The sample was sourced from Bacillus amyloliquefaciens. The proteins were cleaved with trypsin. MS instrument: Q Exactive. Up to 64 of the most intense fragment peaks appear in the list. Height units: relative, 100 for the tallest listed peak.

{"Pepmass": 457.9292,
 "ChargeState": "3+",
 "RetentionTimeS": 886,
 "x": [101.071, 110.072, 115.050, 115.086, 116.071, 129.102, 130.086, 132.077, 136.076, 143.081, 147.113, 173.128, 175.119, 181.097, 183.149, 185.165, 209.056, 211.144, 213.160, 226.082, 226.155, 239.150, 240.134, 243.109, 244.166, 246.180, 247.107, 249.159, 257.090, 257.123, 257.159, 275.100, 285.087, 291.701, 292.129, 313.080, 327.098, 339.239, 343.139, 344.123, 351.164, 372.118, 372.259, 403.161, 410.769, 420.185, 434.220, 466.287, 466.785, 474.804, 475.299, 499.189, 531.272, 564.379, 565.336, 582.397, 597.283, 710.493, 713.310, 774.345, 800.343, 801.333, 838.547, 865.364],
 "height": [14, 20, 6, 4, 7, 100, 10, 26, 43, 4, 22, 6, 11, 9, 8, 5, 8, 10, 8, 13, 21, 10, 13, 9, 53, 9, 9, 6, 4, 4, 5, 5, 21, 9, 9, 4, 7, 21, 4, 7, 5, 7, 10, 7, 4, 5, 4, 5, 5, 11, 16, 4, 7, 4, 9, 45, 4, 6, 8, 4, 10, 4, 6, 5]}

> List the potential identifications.
* NQYQQKPLKPK - 0.99

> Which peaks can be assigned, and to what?
147.113 y1; 244.166 y2; 372.259 y3; 582.397 y5; 291.701 y5++; 710.493 y6; 838.547 y7; 565.336 y9++; 243.109 b2; 129.102 y1-H2O; 130.086 y1-NH3; 226.155 y2-H2O; 475.299 y8-NH3++; 226.082 b2-NH3; 339.239 KPL internal; 420.185 QYQ internal; 101.071 Q immonium; 136.076 Y immonium

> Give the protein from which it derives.
Translation initiation factor IF-2 (infB, A0AAP4DIS5), residues 119 to 129.

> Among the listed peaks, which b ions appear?
b2.

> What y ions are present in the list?
y1, y2, y3, y5, y6, y7 and y9.